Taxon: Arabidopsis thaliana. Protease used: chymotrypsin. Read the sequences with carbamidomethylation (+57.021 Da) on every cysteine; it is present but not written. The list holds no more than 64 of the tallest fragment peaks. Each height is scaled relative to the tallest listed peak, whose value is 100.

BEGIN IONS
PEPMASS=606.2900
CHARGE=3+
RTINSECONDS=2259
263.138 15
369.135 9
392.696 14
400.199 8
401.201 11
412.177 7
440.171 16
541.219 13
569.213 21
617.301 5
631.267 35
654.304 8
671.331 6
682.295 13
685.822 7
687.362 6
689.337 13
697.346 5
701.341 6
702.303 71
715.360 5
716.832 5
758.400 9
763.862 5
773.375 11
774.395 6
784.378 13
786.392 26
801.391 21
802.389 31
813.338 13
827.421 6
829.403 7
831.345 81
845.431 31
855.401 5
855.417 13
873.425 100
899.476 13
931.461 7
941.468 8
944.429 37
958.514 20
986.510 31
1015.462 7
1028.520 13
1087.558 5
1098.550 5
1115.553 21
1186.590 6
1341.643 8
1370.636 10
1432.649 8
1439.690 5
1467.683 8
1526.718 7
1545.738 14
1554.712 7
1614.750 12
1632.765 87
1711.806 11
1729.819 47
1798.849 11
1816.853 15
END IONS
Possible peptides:
1) SPSLRCTALEACAHPF (0.99)
Mods: only the fixed ones
Matched intensity: 74%
Bonds covered: 12 of 15
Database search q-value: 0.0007
Neutral mass: 1815.848 Da
Interpreted peaks: 263.138 y2 | 400.199 y3 | 631.267 y5 | 702.303 y6 | 831.345 y7 | 944.429 y8 | 1015.462 y9 | 1432.649 y12 | 716.832 y12²⁺ | 1545.738 y13 | 773.375 y13²⁺ | 1632.765 y14 | 1729.819 y15 | 701.341 b6 | 802.389 b7 | 873.425 b8 | 986.510 b9 | 1115.553 b10 | 1186.590 b11 | 1554.712 b14 | 813.338 y7-H2O | 1614.750 y14-H2O | 1711.806 y15-H2O | 784.378 b7-H2O | 392.696 b7-H2O²⁺ | 855.417 b8-H2O | 774.395 a7 | 845.431 a8 | 958.514 a9 | 1087.558 a10 | 1526.718 a14 | 1816.853 precursor | 369.135 internal CAH | 440.171 internal ACAH | 715.360 internal PSLRCT